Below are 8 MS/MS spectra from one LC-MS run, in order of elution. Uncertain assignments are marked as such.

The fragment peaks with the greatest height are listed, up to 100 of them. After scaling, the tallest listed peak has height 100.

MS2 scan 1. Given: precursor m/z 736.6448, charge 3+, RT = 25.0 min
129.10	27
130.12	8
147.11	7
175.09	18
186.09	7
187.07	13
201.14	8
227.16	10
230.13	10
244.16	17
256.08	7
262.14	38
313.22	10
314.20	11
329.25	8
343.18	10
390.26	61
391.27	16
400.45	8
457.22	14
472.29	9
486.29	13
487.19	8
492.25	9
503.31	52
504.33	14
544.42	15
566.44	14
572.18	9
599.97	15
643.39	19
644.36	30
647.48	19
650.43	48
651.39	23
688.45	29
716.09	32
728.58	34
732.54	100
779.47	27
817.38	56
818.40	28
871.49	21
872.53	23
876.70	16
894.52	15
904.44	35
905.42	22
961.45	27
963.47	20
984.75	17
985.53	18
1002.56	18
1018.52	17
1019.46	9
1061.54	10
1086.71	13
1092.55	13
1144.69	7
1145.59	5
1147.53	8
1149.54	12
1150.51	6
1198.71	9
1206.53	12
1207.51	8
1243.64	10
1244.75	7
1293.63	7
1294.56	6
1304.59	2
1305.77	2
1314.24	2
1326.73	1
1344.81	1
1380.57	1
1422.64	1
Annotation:
175.09,y1
262.14,y2
390.26,y3
503.31,y4
650.43,y5
779.47,y6
894.52,y7
1061.54,y8
1304.59,y11
876.70,y16++
244.16,b2
343.18,b3
457.22,b4
544.42,b5
688.45,b7
817.38,b8
904.44,b9
961.45,b10
1018.52,b11
1147.53,b12
486.29,y4-NH3
963.47,y8-H3PO4
1092.55,y9-H3PO4
1149.54,y10-H3PO4
1206.53,y11-H3PO4
1293.63,y12-H3PO4
647.48,y12-H3PO4++
1422.64,y13-H3PO4
227.16,b2-NH3
472.29,b10-H2O++
391.27,y3 13C
504.33,y4 13C
651.39,y5 13C
818.40,b8 13C
905.42,b9 13C
1019.46,b11 13C
1150.51,y10-H3PO4 13C
1207.51,y11-H3PO4 13C
1294.56,y12-H3PO4 13C
1305.77,y11 13C
Match: SRVNSSGESGGES(+79.97)DEFLQSR (prob. 0.99)
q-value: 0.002 | Species: Mus musculus

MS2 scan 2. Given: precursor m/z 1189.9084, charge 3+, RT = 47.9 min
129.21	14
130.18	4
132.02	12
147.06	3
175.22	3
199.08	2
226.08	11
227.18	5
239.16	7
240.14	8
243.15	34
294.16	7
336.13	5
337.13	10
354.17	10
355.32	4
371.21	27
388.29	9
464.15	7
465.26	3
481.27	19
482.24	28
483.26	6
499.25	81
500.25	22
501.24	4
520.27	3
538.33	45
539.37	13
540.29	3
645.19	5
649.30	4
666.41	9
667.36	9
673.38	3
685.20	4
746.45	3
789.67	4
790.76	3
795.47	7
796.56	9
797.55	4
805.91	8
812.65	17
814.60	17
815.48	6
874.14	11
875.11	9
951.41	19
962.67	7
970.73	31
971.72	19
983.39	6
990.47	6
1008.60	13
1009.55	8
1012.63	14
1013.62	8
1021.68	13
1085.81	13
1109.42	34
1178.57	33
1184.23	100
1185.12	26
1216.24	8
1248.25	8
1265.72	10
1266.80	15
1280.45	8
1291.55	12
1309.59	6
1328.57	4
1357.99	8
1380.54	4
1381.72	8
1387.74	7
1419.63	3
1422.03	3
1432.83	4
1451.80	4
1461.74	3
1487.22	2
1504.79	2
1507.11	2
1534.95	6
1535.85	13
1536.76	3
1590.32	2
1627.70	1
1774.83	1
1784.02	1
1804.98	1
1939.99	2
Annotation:
147.06,y1
294.16,y2
538.33,y4
666.41,y5
795.47,y6
951.41,y8
1008.60,y9
1265.72,y11
1939.99,y16
970.73,y16++
1534.95,y26++
243.15,b2
371.21,b3
499.25,b4
983.39,b8
1627.70,b14
814.60,b14++
1012.63,b17++
129.21,y1-H2O
520.27,y4-H2O
1248.25,y21-H2O++
226.08,b2-NH3
354.17,b3-NH3
481.27,b4-H2O
482.24,b4-NH3
483.26,b4-NH3 13C
500.25,b4 13C
539.37,y4 13C
1009.55,y9 13C
Match: NQKQPEEEAENTKTPWLYDQEGGVEKPFFK picked at isotope +1 (prob. 0.85); NQKQPEEEAENTKTPWLYDQ(+0.98)EGGVEKPFFK (prob. 0.05)
Species: Mus musculus

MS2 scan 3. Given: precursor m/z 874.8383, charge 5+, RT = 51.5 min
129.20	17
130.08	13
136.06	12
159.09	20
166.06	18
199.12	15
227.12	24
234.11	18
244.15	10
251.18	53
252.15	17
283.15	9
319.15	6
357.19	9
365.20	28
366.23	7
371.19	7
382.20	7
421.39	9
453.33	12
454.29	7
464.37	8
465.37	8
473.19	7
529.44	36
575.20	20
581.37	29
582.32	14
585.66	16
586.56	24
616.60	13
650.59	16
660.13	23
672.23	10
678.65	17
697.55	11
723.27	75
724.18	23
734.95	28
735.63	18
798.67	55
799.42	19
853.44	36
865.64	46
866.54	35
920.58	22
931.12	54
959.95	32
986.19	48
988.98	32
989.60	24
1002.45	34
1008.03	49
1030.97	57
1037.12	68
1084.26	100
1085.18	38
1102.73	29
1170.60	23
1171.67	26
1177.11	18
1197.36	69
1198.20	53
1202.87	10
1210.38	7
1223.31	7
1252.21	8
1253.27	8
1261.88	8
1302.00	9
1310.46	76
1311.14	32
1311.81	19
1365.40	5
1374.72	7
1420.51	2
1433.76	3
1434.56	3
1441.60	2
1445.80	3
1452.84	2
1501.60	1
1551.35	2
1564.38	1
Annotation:
723.27,y6
986.19,y16++
1084.26,y18++
1197.36,y20++
798.67,y20+++
1261.88,y21++
1310.46,y22++
1177.11,y31+++
251.18,b2
365.20,b3
575.20,b5
421.39,b7++
529.44,b9++
1170.60,b10
585.66,b10++
1452.84,b13
988.98,b18++
136.06,Y immonium
159.09,W immonium
366.23,b3 13C
724.18,y6 13C
Match: IHNPLEHSELPGKQGLPEPEPVWTEERLHPAKPYAEED picked at isotope +1 (prob. 0.90)
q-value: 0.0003 | Species: Mus musculus

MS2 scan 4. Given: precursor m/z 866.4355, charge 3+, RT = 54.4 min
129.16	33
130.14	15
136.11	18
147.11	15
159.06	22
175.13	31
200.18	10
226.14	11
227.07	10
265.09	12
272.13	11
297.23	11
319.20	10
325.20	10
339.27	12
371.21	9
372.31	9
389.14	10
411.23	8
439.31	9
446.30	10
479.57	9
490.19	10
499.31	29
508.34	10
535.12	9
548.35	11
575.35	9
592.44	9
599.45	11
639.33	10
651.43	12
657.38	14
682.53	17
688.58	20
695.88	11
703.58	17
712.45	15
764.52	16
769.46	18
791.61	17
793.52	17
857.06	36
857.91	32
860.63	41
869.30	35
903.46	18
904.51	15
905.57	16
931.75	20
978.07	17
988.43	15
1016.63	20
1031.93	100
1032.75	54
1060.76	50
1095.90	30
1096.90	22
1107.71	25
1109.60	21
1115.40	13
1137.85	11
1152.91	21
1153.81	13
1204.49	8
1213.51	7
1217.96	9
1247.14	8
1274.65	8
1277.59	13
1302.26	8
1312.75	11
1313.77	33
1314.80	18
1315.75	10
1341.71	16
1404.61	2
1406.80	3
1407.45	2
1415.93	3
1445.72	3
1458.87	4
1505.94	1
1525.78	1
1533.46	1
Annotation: none made
Match: unknown

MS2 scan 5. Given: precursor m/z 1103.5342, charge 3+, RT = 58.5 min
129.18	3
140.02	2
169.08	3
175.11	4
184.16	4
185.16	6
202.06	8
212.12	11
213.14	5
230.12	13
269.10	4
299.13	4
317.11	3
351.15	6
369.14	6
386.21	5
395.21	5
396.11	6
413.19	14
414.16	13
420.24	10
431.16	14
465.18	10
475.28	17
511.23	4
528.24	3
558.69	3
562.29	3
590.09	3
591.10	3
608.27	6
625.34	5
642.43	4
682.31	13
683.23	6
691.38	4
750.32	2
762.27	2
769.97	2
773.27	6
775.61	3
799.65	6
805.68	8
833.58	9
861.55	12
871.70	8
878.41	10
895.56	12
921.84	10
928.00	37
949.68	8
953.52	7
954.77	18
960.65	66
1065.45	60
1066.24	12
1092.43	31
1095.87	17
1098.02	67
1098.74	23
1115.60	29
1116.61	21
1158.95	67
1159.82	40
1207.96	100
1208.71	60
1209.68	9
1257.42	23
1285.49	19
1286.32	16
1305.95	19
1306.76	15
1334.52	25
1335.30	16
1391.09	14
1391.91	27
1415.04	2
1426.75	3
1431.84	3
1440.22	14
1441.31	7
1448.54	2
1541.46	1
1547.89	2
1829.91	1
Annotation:
175.11,y1
475.28,y4
590.09,y5
691.38,y6
1115.60,y10
949.68,y17++
1158.95,y20++
773.27,y20+++
1207.96,y21++
805.68,y21+++
1257.42,y22++
1305.95,y23++
1334.52,y24++
928.00,y25+++
230.12,b2
317.11,b3
431.16,b4
528.24,b5
895.56,b9
386.21,y3-H2O
1285.49,y24-H3PO4++
212.12,b2-H2O
299.13,b3-H2O
413.19,b4-H2O
511.23,b5-NH3
625.34,b6-NH3
682.31,b7-NH3
878.41,b9-NH3
202.06,a2
1391.09,y25++ or y26-H3PO4++
683.23,b7-NH3 13C
1116.61,y10 13C
Match: QTSNPNGPVPQYQTTTRVGS(+79.97)PLTLTDAQTR (prob. 0.85)
Species: Mus musculus

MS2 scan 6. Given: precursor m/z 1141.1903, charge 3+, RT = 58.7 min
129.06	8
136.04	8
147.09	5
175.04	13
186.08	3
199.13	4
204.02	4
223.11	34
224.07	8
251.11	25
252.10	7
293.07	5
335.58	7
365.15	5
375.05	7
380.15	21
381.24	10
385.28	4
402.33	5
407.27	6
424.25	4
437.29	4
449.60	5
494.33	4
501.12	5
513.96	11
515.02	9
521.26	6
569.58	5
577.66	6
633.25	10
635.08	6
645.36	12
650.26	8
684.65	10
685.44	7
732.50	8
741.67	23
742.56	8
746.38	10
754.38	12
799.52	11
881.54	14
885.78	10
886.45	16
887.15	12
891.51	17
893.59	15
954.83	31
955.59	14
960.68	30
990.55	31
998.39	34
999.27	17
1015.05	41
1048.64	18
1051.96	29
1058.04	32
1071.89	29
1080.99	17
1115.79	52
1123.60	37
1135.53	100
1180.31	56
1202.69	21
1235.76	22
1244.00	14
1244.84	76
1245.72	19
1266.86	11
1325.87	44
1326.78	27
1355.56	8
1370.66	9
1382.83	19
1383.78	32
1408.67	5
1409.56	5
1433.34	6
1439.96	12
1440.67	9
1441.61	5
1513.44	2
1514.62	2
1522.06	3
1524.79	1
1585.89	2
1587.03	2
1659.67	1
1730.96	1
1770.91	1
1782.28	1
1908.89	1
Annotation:
175.04,y1
385.28,y6++
513.96,y8++
635.08,y10++
799.52,y13++
886.45,y15++
1908.89,y16
954.83,y16++
998.39,y17++
1071.89,y18++
1115.79,y19++
1180.31,y20++
1244.84,y21++
1325.87,y22++
1439.96,y24++
960.68,y24+++
1522.06,y25++
1015.05,y25+++
1058.04,y26+++
251.11,b2
380.15,b3
881.54,y7-NH3
1235.76,y21-H2O++
754.38,b6-NH3
1408.67,b11-H2O
1409.56,b11-NH3
223.11,a2
1135.53,parent-H2O+++
136.04,Y immonium
Match: SYEYNNYEESFSHSSDLTLQ(+0.98)QEVPIRER (prob. 0.55); SYEYNNYEESFSHSSDLTLQQ(+0.98)EVPIRER (prob. 0.40)
Species: Mus musculus

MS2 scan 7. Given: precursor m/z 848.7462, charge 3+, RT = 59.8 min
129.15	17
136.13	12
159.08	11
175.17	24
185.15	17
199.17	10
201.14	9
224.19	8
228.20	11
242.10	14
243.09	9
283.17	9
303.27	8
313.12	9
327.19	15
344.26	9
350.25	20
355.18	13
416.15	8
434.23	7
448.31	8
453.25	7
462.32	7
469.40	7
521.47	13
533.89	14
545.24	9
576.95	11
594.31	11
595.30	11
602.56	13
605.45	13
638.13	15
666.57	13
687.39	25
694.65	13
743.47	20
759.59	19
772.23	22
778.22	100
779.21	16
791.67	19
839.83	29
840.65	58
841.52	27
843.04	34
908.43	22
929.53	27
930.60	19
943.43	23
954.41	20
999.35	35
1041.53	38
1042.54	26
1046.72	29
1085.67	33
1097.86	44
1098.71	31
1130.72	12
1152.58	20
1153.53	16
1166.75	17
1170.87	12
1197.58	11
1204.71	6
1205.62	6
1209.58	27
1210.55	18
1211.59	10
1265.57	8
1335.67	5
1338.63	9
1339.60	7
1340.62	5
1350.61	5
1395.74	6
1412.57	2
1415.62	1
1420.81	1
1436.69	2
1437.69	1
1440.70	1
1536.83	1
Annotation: none made
Match: unknown

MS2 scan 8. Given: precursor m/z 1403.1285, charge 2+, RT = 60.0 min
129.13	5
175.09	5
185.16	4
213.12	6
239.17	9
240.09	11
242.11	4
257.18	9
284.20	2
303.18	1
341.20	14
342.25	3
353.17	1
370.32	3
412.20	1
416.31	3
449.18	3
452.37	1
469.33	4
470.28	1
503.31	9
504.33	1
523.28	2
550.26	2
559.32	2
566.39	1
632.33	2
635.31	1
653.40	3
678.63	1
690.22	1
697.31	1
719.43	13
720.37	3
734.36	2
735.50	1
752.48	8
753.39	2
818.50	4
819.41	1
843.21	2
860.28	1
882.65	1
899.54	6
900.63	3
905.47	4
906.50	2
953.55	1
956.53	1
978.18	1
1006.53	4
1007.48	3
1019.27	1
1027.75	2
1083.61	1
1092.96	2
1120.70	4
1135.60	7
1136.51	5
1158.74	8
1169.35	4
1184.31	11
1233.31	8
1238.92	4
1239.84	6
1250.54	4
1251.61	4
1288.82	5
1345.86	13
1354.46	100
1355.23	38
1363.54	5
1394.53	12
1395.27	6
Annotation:
175.09,y1
303.18,y2
416.31,y3
503.31,y4
632.33,y5
719.43,y6
818.50,y7
905.47,y8
1006.53,y9
1135.60,y10
1250.54,y11
1120.70,y20++
213.12,b2
341.20,b3
469.33,b4
566.39,b5
653.40,b6
752.48,b7
899.54,b8
1158.74,b11
1184.31,y22-H3PO4++
185.16,a2
1354.46,parent-H3PO4++
470.28,b4 13C
504.33,y4 13C
720.37,y6 13C
753.39,b7 13C
819.41,y7 13C
900.63,b8 13C
906.50,y8 13C
1007.48,y9 13C
1136.51,y10 13C
1251.61,y11 13C
Match: VLQKPSVFGSDS(+79.97)DDDETSVSESLQR (prob. 0.80); VLQKPSVFGS(+79.97)DSDDDETSVSESLQR (prob. 0.15)
Species: Mus musculus

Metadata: The biological source of the sample is Mus musculus. Nuclear extracts, anti-FLAG M2 magnetic bead IP, on-bead trypsin/LysC digestion, C18 StageTip desalting; nano-LC on 50 cm C18 column, 100 min gradient, Orbitrap Fusion with HCD fragmentation and ion trap MS2; label-free quantification. Sample conditions: strain: TX1072 female embryonic stem cell line or derived clone; material: embryonic stem cell nuclear extract; extract: anti-FLAG immunoprecipitation, on-bead digest. Proteolytic enzyme: trypsin. Measured on Orbitrap Fusion (HCD). Fragment m/z values are accurate only to about 0.5.